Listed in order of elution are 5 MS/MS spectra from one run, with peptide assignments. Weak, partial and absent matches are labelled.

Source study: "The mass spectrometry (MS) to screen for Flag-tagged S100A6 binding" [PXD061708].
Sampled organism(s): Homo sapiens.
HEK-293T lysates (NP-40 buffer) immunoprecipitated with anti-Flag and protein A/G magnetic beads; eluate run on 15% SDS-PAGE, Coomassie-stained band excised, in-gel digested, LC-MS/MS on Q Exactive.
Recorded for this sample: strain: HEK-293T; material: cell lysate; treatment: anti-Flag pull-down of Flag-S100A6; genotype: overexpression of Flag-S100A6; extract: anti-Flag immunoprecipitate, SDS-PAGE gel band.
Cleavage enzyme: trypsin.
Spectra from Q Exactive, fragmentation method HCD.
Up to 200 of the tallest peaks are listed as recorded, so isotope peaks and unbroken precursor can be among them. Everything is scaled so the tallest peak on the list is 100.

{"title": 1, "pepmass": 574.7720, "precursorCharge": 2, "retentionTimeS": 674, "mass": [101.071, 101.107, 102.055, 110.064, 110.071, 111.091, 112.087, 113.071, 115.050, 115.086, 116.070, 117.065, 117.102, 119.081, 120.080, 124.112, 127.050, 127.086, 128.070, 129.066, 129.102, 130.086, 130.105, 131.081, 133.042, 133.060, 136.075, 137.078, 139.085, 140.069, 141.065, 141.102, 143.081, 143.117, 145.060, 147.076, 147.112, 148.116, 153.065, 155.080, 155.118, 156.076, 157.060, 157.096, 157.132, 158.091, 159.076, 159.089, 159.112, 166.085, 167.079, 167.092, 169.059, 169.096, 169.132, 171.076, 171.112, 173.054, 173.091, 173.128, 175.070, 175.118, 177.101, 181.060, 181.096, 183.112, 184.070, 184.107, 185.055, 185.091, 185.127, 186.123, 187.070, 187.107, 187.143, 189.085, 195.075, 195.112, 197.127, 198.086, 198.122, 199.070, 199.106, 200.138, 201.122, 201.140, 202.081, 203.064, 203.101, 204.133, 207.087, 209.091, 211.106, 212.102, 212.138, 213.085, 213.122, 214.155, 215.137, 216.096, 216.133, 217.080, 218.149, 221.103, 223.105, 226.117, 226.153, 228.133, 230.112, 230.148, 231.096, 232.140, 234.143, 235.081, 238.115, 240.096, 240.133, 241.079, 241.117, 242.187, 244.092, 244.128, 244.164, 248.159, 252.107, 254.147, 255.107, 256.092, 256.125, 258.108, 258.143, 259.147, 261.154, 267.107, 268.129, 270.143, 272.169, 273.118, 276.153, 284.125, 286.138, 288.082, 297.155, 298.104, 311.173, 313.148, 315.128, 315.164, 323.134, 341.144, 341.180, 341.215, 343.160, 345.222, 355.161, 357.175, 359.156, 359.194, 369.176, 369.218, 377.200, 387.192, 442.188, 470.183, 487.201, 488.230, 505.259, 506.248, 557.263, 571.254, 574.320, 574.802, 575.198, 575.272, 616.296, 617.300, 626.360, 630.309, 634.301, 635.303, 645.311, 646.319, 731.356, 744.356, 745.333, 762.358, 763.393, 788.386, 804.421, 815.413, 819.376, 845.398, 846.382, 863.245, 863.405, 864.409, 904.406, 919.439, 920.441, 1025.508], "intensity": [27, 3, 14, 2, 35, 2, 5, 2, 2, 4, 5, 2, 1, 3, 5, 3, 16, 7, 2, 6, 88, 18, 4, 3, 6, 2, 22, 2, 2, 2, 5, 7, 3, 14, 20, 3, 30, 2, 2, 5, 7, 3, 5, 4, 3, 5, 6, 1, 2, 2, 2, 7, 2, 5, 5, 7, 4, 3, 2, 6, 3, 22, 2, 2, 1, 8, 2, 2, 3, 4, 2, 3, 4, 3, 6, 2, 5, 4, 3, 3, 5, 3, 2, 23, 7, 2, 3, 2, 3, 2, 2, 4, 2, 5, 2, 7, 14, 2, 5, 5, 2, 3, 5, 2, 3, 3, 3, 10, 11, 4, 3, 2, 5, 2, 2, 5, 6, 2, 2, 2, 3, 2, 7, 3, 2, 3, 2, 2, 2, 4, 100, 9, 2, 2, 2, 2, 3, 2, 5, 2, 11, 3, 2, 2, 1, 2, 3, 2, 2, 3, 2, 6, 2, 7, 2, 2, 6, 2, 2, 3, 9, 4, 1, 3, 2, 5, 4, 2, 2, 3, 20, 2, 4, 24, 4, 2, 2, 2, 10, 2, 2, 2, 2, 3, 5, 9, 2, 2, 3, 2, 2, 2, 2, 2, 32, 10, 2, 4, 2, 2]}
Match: [Carbamidomethyl]-DLTQEQTEK
Confidence: 85%
Ion assignments:
258.143  a2+
129.102  y1-H2O+
863.405  y7+
147.112  y1+
101.071  Imm-Q
145.060  a1+
130.086  y1-NH3+
102.055  Imm-E
286.138  b2+
634.301  y5+
864.409  y7+ M+1
259.147  a2+ M+1
377.200  y3+
762.358  y6+
359.156  internal-TQE
276.153  y2+
488.230  y4-NH3+
745.333  y6-NH3+
616.296  y5-H2O+
505.259  y4+
130.105  y1-H2O+ M+1
173.054  b1+
101.107  Imm-K
341.144  internal-TQE-H2O
846.382  y7-NH3+
369.176  b3-H2O+
617.300  y5-H2O+ M+1
148.116  y1+ M+1
268.129  b2-H2O+
359.194  a3+
244.128  y4-H2O++
845.398  y7-H2O+
635.303  y5+ M+1

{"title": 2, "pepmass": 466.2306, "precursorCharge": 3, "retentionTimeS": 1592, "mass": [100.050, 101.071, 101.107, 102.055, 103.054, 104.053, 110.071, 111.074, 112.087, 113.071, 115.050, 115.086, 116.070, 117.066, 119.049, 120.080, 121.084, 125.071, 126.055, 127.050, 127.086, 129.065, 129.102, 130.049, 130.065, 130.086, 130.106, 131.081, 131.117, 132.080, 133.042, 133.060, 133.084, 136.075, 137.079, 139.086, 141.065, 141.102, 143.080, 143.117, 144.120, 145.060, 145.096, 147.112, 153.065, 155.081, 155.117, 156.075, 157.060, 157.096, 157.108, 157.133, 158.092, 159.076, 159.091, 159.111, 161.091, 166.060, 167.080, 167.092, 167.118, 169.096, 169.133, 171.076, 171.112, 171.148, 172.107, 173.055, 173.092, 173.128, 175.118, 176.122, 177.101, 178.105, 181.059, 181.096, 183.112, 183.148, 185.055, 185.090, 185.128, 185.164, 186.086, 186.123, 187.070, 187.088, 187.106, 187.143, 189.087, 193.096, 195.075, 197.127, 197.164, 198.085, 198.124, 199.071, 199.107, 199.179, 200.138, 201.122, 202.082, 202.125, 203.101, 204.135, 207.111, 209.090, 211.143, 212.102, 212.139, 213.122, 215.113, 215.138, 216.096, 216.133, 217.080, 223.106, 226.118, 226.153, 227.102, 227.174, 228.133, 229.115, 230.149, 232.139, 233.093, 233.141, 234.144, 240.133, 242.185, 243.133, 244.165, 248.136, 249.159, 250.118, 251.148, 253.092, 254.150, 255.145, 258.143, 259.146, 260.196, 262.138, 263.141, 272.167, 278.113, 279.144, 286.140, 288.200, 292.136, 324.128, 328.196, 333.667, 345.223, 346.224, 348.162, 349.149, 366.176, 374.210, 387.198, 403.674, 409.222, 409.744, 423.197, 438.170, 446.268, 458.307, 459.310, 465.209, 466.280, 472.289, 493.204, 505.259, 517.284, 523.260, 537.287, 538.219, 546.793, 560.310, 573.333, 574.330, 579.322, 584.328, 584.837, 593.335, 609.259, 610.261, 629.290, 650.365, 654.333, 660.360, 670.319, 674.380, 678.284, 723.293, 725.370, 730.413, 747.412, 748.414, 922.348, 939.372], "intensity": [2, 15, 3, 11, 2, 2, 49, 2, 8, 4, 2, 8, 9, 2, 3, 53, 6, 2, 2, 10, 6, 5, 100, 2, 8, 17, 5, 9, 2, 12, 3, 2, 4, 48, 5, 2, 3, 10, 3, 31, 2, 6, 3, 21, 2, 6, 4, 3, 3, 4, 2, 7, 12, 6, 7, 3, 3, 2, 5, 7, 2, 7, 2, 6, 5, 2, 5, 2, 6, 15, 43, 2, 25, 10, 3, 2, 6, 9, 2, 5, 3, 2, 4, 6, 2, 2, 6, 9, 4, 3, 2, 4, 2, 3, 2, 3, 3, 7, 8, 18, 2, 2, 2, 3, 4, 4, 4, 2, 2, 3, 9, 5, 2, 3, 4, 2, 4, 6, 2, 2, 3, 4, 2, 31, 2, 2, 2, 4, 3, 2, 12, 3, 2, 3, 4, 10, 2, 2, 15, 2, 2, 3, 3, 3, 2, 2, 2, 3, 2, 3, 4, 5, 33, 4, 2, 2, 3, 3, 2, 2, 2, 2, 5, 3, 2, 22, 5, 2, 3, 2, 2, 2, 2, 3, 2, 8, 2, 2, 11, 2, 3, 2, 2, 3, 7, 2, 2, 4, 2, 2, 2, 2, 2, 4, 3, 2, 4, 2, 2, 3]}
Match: DLH[Carbamidomethyl]DANTDLIGR
Confidence: 35%
Competing matches: [Carbamidomethyl]-DLHDANTDLIGR, 25%; DLHD[Carbamidomethyl]ANTDLIGR, 5%
The doubt is over which residue is modified.
Ion assignments, assuming the first:
110.071  Imm-H
175.118  y1+
345.223  y3+
232.139  y2+
458.307  y4+
201.122  a2+
158.092  y1-NH3+
573.333  y5+
215.113  y2-NH3+
538.219  b4+
112.087  Imm-R-NH3
609.259  b5+
423.197  b3+
459.310  y4+ M+1
346.224  y3+ M+1
229.115  b2+
328.196  y3-NH3+
939.372  b8+
674.380  y6+
176.122  y1+ M+1
111.074  Imm-H M+1
403.674  b7-H2O++
212.102  b3++
922.348  b8-NH3+
157.108  y1-H2O+
610.261  b5+ M+1
233.141  y2+ M+1
202.125  a2+ M+1

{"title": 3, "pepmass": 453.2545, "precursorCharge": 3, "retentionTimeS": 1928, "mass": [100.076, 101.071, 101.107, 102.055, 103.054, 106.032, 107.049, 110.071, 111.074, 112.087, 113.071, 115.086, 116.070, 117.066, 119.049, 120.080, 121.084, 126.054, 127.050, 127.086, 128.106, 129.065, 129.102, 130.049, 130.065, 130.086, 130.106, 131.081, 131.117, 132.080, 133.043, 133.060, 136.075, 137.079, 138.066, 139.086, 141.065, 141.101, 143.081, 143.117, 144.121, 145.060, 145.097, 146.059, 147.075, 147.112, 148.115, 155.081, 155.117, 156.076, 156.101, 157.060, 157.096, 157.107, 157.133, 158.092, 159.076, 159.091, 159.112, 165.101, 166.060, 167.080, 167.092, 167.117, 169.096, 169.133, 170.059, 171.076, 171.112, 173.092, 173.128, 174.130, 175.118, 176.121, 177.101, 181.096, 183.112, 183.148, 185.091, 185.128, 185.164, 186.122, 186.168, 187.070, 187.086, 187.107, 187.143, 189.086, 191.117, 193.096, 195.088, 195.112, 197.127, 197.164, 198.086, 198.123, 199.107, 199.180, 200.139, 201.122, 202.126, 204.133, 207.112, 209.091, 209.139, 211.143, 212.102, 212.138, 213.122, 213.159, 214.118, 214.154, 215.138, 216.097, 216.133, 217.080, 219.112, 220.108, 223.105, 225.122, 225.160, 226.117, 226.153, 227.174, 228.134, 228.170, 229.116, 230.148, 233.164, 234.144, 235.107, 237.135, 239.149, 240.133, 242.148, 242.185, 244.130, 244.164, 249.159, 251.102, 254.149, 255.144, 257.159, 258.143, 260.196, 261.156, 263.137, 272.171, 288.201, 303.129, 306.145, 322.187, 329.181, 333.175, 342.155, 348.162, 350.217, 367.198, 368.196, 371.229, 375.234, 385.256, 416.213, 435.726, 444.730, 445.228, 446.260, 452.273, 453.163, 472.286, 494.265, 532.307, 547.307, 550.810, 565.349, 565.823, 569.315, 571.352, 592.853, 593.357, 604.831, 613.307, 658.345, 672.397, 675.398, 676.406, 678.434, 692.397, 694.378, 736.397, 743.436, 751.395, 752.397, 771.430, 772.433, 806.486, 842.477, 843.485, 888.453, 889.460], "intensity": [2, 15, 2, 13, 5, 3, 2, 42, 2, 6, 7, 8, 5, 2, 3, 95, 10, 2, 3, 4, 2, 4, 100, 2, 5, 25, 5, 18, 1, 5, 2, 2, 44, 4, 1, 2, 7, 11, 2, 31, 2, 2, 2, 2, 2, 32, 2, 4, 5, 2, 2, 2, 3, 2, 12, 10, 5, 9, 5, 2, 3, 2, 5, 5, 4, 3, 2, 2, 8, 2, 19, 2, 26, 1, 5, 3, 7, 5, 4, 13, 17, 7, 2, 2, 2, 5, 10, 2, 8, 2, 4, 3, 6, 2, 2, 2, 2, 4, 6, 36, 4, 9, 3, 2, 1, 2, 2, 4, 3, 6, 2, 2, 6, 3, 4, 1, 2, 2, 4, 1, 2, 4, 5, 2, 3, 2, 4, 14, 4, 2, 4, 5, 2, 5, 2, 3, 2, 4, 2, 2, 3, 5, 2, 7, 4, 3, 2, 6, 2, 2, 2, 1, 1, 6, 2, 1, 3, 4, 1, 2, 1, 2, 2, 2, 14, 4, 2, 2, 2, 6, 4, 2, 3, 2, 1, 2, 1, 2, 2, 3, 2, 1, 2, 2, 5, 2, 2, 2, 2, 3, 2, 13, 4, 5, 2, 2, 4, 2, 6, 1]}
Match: [Carbamidomethyl]-TVIVHGFTLGEK
Confidence: 55%
Ion assignments:
129.102  y1-H2O+
120.080  Imm-F
110.071  Imm-H
147.112  y1+
130.086  y1-NH3+
131.081  a1+
444.730  y8++
230.148  a2+
102.055  Imm-E
751.395  y7+
121.084  Imm-F M+1
258.143  b2+
888.453  y8+
333.175  y3+
167.092  y3++
159.076  b1+
240.133  b2-H2O+
445.228  y8++ M+1
367.198  y7-H2O++
494.265  y9++
752.397  y7+ M+1
547.307  y5+
350.217  internal-IVH
694.378  y6+
111.074  Imm-H M+1
446.260  y4+
101.107  Imm-K
550.810  y10++
435.726  y8-H2O++
148.115  y1+ M+1
371.229  b3+
342.155  internal-HGF
306.145  internal-GFT
889.460  y8+ M+1

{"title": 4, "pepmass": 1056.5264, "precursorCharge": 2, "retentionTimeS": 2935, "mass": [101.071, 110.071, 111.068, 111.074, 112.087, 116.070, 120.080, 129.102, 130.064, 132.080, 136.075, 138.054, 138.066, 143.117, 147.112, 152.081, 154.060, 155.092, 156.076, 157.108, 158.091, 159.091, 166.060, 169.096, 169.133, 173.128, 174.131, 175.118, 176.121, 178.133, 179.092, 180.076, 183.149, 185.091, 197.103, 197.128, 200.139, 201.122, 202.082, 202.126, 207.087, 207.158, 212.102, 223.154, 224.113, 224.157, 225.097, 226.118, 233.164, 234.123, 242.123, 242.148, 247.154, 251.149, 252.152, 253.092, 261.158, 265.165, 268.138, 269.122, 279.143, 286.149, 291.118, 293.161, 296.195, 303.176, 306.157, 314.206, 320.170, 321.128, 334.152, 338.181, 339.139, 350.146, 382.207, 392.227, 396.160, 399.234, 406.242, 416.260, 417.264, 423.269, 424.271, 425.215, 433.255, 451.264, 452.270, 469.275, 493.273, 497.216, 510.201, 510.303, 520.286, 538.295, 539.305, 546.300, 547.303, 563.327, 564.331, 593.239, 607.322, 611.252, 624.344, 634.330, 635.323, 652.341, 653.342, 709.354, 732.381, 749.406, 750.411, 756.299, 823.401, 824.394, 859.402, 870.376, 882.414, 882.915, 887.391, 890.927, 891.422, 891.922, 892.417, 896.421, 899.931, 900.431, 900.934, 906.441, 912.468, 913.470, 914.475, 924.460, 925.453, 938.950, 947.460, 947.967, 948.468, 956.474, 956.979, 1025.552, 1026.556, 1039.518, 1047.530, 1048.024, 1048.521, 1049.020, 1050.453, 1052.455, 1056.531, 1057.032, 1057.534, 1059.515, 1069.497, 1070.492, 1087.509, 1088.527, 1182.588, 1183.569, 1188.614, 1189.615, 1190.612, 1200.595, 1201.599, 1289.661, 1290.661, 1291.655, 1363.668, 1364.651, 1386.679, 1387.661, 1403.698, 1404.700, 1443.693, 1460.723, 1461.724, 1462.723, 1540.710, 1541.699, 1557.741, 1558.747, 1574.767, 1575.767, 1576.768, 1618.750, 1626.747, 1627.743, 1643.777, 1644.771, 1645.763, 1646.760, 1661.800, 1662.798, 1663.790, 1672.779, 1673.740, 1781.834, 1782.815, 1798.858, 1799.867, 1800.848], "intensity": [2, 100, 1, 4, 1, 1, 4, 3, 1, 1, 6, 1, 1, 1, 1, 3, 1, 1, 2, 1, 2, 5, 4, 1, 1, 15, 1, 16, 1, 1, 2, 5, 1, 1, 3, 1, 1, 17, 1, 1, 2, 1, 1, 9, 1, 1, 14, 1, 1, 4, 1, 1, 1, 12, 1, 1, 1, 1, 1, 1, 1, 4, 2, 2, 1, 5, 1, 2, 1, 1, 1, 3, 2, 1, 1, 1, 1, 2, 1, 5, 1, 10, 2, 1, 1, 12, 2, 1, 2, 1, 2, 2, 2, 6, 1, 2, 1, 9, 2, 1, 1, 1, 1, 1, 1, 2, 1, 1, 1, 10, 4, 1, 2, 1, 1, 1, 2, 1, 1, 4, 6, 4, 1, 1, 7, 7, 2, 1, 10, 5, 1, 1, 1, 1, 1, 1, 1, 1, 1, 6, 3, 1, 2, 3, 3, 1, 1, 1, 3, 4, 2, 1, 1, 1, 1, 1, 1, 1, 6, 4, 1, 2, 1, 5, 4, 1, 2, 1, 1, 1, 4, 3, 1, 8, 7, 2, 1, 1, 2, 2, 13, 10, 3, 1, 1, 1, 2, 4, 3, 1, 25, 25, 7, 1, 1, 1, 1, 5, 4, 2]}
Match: SLLHSNGNTYLYWFLQR
Confidence: 99%
Ion assignments:
110.071  Imm-H
1661.800  y13+
1662.798  y13+ M+1
201.122  b2+
175.118  y1+
173.128  a2+
225.097  internal-HS
1574.767  y12+
251.149  internal-LH
451.264  b4+
912.468  y6+
423.269  a4+
1575.767  y12+ M+1
749.406  y5+
563.327  y4+
223.154  internal-LH-CO
1460.723  y11+
899.931  y14++
1461.724  y11+ M+1
900.431  y14++ M+1
1663.790  y13+ M+2
1188.614  y8+
1025.552  y7+
891.422  y14-NH3++
538.295  b5+
136.075  Imm-Y
416.260  y3+
159.091  Imm-W
1289.661  y9+
303.176  y2+
1798.858  y14+
913.470  y6+ M+1
1799.867  y14+ M+1
1644.771  y13-NH3+
1057.032  parent++ M+1
1290.661  y9+ M+1
120.080  Imm-F
890.927  y14-H2O++
1403.698  y10+
286.149  y2-NH3+
111.074  Imm-H M+1
891.922  y14-NH3++ M+1
1189.615  y8+ M+1
750.411  y5+ M+1
1048.024  parent-NH3++
1026.556  y7+ M+1
1048.521  parent-NH3++ M+1
1645.763  y13-NH3+ M+1
1576.768  y12+ M+2
338.181  internal-LHS
1404.700  y10+ M+1
1056.531  parent++
197.103  internal-HS-CO
1200.595  b11+
452.270  b4+ M+1
1557.741  y12-NH3+
564.331  y4+ M+1
399.234  y3-NH3+
1643.777  y13-H2O+
1462.723  y11+ M+2
520.286  b5-H2O+
1363.668  b12+
314.206  b3+
101.071  Imm-Q
652.341  b6+
207.087  internal-HS-H2O
823.401  b8+
900.934  y14++ M+2
546.300  y4-NH3+
1047.530  parent-H2O++
339.139  internal-HSN
510.303  a5+
158.091  y1-NH3+
1558.747  y12-NH3+ M+1
424.271  a4+ M+1
1057.534  parent++ M+2
947.967  y15-NH3++
296.195  b3-H2O+
202.126  b2+ M+1
634.330  b6-H2O+
709.354  b7+
906.441  b9-H2O+
956.979  y15++ M+1
1087.509  b10+
321.128  internal-HSN-H2O
320.170  internal-LHS-H2O
732.381  y5-NH3+
112.087  Imm-R-NH3
242.148  internal-LQ
1781.834  y14-NH3+
252.152  internal-LH M+1
396.160  internal-HSNG
350.146  internal-YW
1201.599  b11+ M+1
956.474  y15++
1069.497  b10-H2O+
1386.679  y10-NH3+
334.152  internal-WF
1291.655  y9+ M+2
948.468  y15-NH3++ M+1
1070.492  b10-H2O+ M+1
1646.760  y13-NH3+ M+2
1190.612  y8+ M+2
417.264  y3+ M+1
261.158  internal-FL
497.216  internal-YWF
176.121  y1+ M+1
947.460  y15-H2O++
306.157  internal-WF-CO
433.255  b4-H2O+
1183.569  b11-NH3+
914.475  y6+ M+2
174.131  a2+ M+1
653.342  b6+ M+1
547.303  y4-NH3+ M+1
1049.020  parent-NH3++ M+2
892.417  y14-NH3++ M+2
224.157  internal-LH-CO M+1
1059.515  a10+
202.082  internal-SN
1443.693  y11-NH3+
624.344  a6+
233.164  internal-FL-CO
1182.588  b11-H2O+
157.108  y1-H2O+

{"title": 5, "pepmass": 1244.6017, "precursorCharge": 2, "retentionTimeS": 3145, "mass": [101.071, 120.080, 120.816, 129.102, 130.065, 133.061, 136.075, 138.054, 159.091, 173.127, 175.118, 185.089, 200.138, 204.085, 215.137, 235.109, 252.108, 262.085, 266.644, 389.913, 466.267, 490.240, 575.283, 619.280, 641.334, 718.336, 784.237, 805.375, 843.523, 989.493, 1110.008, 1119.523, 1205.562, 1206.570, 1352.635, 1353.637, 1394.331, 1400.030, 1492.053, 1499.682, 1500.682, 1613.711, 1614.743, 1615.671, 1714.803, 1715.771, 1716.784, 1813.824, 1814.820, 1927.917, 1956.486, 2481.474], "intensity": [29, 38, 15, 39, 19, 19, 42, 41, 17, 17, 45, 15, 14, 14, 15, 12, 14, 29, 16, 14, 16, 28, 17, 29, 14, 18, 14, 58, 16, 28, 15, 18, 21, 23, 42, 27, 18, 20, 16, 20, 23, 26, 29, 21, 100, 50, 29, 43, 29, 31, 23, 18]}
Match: VSLTC[Carbamidomethyl]LVTN[Deamidated]FFSEAISVEWER
Confidence: 80%
Ion assignments:
805.375  y6+
1715.771  y14+
175.118  y1+
1352.635  y11+
120.080  Imm-F
1927.917  y16+
619.280  y4+
1614.743  y13+
1716.784  y14+ M+1
490.240  y3+
989.493  b9+
1353.637  y11+ M+1
1206.570  y10+ M+1
1500.682  b13+ M+1
1205.562  y10+
1499.682  b13+
718.336  y5+
1119.523  b10-NH3+
159.091  Imm-W